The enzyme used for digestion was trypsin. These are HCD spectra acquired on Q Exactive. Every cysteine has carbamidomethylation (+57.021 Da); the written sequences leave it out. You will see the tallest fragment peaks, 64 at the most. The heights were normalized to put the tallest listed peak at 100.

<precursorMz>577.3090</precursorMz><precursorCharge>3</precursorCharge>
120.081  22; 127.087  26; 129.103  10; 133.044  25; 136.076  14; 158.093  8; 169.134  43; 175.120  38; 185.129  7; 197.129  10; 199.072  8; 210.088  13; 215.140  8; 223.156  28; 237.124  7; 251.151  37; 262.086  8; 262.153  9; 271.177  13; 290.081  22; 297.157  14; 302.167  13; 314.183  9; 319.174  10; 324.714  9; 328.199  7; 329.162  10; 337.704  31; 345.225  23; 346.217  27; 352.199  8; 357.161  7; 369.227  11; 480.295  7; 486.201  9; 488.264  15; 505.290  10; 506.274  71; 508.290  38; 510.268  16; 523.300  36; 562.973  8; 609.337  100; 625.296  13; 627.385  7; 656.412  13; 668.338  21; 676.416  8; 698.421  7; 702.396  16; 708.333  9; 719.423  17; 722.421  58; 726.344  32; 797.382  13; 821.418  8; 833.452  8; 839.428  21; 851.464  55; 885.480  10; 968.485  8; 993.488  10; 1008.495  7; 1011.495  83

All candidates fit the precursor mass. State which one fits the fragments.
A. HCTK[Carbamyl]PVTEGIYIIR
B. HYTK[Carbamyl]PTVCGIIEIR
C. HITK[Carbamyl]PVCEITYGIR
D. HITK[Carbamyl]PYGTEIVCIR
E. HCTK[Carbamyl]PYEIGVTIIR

Choice C (HITK[Carbamyl]PVCEITYGIR). Matched b and y ions stand at 1 for A, 1 for B, 13 for C, 5 for D and 1 for E.

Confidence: good, 90%
Explained peaks: 133.044 -> Imm-C(cam), 136.076 -> Imm-Y, 158.093 -> y1-NH3, 169.134 -> PV-CO internal, 175.120 -> y1, 197.129 -> PV internal, 215.140 -> IT internal, 223.156 -> a2, 251.151 -> b2, 262.086 -> CE-CO internal, 262.153 -> b4²⁺, 271.177 -> y2-NH3, 290.081 -> CE internal, 302.167 -> b5-NH3²⁺, 328.199 -> y3-NH3, 345.225 -> y3, 352.199 -> b3, 357.161 -> PVC internal, 486.201 -> PVCE internal, 505.290 -> b4-H2O, 506.274 -> b4-NH3, 508.290 -> y4, 523.300 -> b4, 609.337 -> y5, 702.396 -> b6-NH3, 719.423 -> b6, 722.421 -> y6, 833.452 -> y7-H2O, 851.464 -> y7, 993.488 -> y8-H2O, 1008.495 -> b8, 1011.495 -> y8